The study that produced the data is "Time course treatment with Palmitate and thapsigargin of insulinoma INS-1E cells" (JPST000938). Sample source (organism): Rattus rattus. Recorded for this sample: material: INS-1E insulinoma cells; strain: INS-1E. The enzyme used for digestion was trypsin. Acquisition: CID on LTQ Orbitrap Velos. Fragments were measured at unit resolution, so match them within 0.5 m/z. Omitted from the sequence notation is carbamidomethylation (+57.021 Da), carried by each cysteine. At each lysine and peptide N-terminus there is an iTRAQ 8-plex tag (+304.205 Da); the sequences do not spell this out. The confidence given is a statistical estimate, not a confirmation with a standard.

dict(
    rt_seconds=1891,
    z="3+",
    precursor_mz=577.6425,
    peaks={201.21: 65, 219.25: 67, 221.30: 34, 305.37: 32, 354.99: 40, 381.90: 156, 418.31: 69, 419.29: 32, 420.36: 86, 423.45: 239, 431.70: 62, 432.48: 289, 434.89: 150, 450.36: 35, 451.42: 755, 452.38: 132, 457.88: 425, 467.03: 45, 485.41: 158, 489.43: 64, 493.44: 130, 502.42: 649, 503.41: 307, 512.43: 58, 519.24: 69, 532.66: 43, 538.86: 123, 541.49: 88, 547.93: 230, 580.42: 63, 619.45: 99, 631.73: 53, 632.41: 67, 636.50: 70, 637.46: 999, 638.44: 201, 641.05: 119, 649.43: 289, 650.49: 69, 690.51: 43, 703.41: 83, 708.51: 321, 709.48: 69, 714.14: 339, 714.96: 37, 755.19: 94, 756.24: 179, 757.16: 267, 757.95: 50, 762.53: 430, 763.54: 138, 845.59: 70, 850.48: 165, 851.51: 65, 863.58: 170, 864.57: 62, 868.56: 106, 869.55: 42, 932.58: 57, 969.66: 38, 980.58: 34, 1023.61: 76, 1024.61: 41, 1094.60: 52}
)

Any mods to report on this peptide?
Modifications to report: none.

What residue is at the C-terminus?
Lysine (K).

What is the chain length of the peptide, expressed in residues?
It contains 11 residues.

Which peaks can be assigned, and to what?
451.42 [y1 +K] | 580.42 [y2 +E] | 637.46 [y3 +G] | 708.51 [y4 +A] | 354.99 [y4^2] | 868.56 [y5 +C] | 434.89 [y5^2] | 969.66 [y6 +T] | 485.41 [y6^2] | 420.36 [b1 +D] | 649.43 [b4 +SAA] | 762.53 [b5 +L] | 381.90 [b5^2] | 863.58 [b6 +T] | 432.48 [b6^2] | 1023.61 [b7 +C] | 512.43 [b7^2] | 1094.60 [b8 +A] | 547.93 [b8^2] | 641.05 [b10^2 +GE] | 619.45 [y3-H2O] | 690.51 [y4-H2O] | 850.48 [y5-H2O] | 489.43 [b2-H2O] | 845.59 [b6-H2O] | 423.45 [b6-H2O^2] | 538.86 [b8-H2O^2] | 452.38 [y1 iso1] | 638.44 [y3 iso1] | 650.49 [b4 iso1] | 709.48 [y4 iso1] | 763.54 [b5 iso1] | 864.57 [b6 iso1] | 869.55 [y5 iso1] | 1024.61 [b7 iso1]

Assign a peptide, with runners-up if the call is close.
DSAALTCAGEK 0.99

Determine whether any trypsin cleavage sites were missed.
Count: 0.

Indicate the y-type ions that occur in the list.
y1, y2, y3, y4, y5 and y6.

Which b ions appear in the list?
b1, b4, b5, b6, b7, b8 and b10.

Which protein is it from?
PHD finger protein 3 (Phf3, D3ZKI5, Rattus norvegicus), residues 861 to 871.